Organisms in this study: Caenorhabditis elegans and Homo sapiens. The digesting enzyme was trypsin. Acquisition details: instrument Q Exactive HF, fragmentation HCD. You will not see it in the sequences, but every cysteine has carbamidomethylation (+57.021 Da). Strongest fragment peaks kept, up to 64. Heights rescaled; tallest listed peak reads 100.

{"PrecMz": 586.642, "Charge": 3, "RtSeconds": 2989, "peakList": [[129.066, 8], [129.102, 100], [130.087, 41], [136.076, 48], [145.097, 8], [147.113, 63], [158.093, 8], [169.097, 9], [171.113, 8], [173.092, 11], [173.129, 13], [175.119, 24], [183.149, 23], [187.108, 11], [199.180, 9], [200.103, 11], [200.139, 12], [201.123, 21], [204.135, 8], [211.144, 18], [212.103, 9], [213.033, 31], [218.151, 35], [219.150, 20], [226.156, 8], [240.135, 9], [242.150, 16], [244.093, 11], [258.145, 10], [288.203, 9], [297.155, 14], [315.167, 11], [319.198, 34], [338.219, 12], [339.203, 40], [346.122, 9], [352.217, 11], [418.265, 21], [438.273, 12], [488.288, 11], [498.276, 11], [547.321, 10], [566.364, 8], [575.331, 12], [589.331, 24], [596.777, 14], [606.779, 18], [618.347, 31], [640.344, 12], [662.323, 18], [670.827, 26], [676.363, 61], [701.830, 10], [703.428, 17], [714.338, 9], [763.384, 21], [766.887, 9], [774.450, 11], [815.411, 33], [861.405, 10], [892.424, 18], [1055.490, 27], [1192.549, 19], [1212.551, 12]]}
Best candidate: KPLQVHYETEDVTAK, firm, 99%
Modified residues: none
Elemental formula: C78H124N20O26
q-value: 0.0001
Protein: Calx-beta domain-containing protein (ncx-3, G5ECW0)
Location: 500-514
Taxon: Caenorhabditis elegans
Measured neutral mass: 1756.904 Da
Marked peaks: {"147.113": "y1", "218.151": "y2", "319.198": "y3", "418.265": "y4", "763.384": "y7", "892.424": "y8", "1055.490": "y9", "1192.549": "y10", "596.777": "y10^2+", "766.887": "y13^2+", "815.411": "y14^2+", "226.156": "b2", "566.364": "b5", "703.428": "b6", "352.217": "b6^2+", "498.276": "b8^2+", "670.827": "b11^2+", "129.102": "y1-H2O", "130.087": "y1-NH3", "200.139": "y2-H2O", "201.123": "y2-NH3", "258.145": "y5-H2O^2+", "701.830": "y12-NH3^2+", "145.097": "internal TA-CO", "173.092": "internal TA", "183.149": "internal PL-CO", "211.144": "internal PL", "242.150": "internal LQ", "339.203": "internal PLQ", "346.122": "internal TED", "438.273": "internal PLQV", "575.331": "internal PLQVH", "136.076": "imm Y"}